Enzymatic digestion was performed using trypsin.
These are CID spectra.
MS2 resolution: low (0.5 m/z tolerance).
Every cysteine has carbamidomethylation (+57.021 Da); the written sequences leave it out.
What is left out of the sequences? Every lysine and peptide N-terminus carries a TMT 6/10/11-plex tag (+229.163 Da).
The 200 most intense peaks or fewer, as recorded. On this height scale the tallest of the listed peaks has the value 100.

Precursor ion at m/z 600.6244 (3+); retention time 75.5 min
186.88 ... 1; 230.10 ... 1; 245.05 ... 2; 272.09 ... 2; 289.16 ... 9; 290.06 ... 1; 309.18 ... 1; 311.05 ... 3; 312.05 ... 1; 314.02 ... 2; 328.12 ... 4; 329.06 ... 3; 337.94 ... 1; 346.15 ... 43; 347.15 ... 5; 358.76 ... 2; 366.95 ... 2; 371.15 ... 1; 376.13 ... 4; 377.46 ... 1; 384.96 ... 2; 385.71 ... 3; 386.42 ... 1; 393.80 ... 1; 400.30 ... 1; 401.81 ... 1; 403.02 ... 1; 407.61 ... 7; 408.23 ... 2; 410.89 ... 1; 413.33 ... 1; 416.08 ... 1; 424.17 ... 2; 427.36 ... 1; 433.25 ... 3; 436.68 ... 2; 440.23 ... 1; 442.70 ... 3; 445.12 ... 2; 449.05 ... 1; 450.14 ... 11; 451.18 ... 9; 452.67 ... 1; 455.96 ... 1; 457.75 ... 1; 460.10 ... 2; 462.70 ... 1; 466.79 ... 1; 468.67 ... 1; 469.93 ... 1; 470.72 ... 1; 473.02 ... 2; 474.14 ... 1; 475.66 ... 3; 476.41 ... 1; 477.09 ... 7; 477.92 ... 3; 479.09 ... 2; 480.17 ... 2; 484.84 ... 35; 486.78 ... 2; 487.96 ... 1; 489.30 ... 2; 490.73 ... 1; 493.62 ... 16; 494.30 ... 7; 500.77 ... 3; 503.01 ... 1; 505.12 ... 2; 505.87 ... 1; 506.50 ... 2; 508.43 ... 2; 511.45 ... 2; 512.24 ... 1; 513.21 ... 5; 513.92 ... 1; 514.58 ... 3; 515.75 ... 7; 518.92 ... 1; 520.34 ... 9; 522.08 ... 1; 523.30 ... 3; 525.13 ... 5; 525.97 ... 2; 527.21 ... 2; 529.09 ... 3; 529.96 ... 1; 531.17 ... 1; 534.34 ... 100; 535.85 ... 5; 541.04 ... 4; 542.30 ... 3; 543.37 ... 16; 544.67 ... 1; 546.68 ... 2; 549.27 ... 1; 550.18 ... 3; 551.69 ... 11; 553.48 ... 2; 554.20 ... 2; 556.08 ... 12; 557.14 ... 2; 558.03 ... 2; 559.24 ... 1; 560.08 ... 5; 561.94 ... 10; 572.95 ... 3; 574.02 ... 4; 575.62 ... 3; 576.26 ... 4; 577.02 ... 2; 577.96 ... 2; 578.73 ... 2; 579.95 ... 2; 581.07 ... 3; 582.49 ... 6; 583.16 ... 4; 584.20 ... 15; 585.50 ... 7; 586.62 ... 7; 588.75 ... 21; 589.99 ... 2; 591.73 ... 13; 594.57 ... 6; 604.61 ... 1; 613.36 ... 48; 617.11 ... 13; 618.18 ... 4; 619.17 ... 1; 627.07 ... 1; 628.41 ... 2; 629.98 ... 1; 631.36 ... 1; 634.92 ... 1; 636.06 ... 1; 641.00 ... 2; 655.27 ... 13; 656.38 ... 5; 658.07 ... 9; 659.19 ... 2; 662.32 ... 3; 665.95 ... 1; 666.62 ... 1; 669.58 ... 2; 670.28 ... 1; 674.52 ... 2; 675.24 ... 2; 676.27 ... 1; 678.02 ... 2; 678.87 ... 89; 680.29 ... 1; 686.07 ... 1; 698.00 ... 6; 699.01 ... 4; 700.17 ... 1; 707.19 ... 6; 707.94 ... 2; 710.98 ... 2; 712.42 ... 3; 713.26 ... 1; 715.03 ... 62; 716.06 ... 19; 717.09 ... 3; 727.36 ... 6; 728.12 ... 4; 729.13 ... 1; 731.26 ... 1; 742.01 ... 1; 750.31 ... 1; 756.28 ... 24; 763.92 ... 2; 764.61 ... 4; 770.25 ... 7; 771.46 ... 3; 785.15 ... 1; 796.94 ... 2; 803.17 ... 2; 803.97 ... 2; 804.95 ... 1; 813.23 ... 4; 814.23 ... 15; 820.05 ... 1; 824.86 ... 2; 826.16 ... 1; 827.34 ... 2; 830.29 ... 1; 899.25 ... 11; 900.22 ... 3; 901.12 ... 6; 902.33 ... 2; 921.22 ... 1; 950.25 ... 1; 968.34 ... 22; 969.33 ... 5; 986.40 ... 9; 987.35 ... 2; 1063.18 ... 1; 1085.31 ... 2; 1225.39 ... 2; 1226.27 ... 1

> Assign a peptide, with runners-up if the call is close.
GILAADESVGT[+79.9663]MGNR [confident, 99%]

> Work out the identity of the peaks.
y2 +NR at 289.16, y3 +G at 346.15, y4 +M at 477.09, y5 +T[+79.9663] at 658.07, y6 +G at 715.03, y7 +V at 814.23, y7^2 at 407.61, y8 +S at 901.12, y9^2 +E at 515.75, b3 +GIL at 513.21, b4 +A at 584.20, b5 +A at 655.27, b6 +D at 770.25, b7 +E at 899.25, b7^2 at 450.14, b8 +S at 986.40, b8^2 at 493.62, b9 +V at 1085.31, b9^2 at 543.37, b13^2 at 756.28, y5-H3PO4 at 560.08, y6-H3PO4 at 617.11, y8-H3PO4 at 803.17, b8-H2O at 968.34, b8-H2O^2 at 484.84, b9-H2O^2 at 534.34, b11-H3PO4^2 at 613.36, b12-H3PO4^2 at 678.87, y6-H3PO4 M+1 at 618.18, b5 M+1 at 656.38, y5 M+1 at 659.19, y6 M+1 at 716.06, b7 M+1 at 900.22, b8-H2O M+1 at 969.33, b8 M+1 at 987.35

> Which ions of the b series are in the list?
b3, b4, b5, b6, b7, b8, b9 and b13.

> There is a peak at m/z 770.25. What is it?
Peak at m/z 770.25, assigned b6: the first 6 residues (GILAAD), charge 1+.

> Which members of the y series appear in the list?
y2, y3, y4, y5, y6, y7, y8 and y9.

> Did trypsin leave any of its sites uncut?
No missed cleavages.